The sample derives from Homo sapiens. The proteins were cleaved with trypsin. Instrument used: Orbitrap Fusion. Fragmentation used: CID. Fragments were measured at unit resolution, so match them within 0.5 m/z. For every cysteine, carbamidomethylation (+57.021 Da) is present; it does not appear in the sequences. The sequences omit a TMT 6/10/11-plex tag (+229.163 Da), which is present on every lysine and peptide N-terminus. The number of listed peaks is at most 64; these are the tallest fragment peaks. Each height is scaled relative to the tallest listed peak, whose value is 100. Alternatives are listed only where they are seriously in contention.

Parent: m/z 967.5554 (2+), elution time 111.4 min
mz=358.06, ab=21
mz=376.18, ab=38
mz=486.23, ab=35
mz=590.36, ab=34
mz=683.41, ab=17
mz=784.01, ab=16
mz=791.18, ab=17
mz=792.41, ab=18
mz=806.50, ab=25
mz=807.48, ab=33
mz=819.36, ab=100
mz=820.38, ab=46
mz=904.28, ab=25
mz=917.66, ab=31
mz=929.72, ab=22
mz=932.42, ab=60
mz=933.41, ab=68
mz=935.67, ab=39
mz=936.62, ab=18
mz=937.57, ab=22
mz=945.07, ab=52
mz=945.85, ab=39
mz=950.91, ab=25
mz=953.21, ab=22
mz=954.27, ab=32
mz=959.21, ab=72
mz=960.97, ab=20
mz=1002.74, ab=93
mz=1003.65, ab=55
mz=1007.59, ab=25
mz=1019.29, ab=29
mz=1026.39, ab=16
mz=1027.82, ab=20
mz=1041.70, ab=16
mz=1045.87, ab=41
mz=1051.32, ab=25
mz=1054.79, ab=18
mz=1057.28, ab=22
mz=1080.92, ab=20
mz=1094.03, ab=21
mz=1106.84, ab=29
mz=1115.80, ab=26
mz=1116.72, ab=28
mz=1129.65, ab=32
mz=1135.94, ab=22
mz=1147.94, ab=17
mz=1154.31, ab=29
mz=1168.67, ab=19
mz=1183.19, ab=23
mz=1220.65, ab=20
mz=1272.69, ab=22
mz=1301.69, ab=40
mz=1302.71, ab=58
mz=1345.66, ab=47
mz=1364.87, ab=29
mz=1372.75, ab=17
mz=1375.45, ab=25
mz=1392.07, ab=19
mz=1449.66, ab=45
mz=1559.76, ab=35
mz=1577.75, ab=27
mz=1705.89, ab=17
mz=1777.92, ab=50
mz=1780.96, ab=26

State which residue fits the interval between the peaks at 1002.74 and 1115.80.
The distance between the peaks is 113.06, which fits the residue mass of leucine or isoleucine (L/I), 113.08.

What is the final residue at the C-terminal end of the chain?
Lysine, K.

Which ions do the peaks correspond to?
358.06: b1, 376.18: y1, 486.23: b2, 590.36: y3, 806.50: y5, 819.36: b5, 820.38: b5 isotope, 932.42: b6, 1002.74: y7, 1003.65: y7 isotope, 1115.80: y8, 1301.69: y10

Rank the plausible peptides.
QQFGELPVSETLK
Confidence in the match: 99%

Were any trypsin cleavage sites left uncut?
No missed cleavages.

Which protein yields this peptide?
Collagen alpha-6(IV) chain (COL4A6, Q14031), residues 1661 to 1673.